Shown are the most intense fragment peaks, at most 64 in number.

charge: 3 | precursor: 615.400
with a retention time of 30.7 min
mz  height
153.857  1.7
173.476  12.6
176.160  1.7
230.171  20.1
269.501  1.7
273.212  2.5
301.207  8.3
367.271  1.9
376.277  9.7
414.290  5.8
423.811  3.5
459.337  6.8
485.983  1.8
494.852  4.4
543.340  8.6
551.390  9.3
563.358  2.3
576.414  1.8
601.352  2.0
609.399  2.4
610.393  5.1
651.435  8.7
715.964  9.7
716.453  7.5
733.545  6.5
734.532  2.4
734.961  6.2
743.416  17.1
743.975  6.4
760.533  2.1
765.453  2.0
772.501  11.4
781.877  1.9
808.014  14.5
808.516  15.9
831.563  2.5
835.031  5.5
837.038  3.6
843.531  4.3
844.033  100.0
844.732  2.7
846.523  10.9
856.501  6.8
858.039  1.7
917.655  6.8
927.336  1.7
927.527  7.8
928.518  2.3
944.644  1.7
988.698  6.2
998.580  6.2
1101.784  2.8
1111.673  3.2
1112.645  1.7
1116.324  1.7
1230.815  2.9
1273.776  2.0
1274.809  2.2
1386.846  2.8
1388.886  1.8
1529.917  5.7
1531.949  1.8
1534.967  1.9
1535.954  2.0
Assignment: [TMT6plex]-AIEAELAALK[TMT6plex]K[TMT6plex], probability 0.99
Mods: a TMT 6/10/11-plex tag on the N-terminus, a TMT 6/10/11-plex tag on K10 and a TMT 6/10/11-plex tag on K11; Formula: C76[13C]12H153N16[15N]3O22; Calculated mass: 1843.1751 Da; Matched intensity: 43%; Backbone bonds with an ion: 10 of 10; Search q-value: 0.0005; Measured neutral mass: 1843.178 Da
Peak labels: 230.171 tag ion | 273.212 a1+ | 301.207 b1+ | 367.271 y2++ | 376.277 y1+ | 414.290 b2+ | 423.811 y3++ | 459.337 y4++ | 494.852 y5++ | 543.340 b3+ | 551.390 y6++ | 609.399 parent-H2O+++ | 651.435 y8++ | 715.964 y9++ | 733.545 y2+ | 734.961 b10++ | 743.416 b5+ | 772.501 y10++ | 856.501 b6+ | 917.655 y4+ | 927.527 b7+ | 988.698 y5+ | 998.580 b8+ | 1101.784 y6+ | 1111.673 b9+ | 1230.815 y7+

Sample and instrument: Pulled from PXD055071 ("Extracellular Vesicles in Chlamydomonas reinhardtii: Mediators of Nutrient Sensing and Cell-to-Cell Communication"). The sample material stems from Chlamydomonas reinhardtii. The sample: material: extracellular vesicles from culture medium. Enzyme: trypsin. Spectra were recorded on Orbitrap Fusion using HCD fragmentation.